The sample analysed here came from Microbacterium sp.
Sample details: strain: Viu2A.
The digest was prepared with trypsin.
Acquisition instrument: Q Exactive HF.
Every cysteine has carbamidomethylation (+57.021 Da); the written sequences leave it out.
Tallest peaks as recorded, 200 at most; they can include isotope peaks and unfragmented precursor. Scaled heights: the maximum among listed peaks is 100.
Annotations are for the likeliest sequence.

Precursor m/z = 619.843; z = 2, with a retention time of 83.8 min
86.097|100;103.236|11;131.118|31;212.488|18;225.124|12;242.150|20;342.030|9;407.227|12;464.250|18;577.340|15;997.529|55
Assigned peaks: 407.23 is y3 | 464.25 is y4 | 577.34 is y5 | 997.53 is y9 | 242.15 is b2 | 225.12 is b2-NH3 | 86.10 is imm L/I
Candidates, best first:
1) IQFSSVLGPYK (90%)
Molecular formula: C59H91N13O16
Share of listed intensity explained: 77%
Backbone bonds with an ion: 4 of 10
Protein: NADP-specific glutamate dehydrogenase (gdhA, A0ACD4B3I3)
Location: 91-101
Order not shown by the fragments: I1-Q2, F3-V6, P9-K11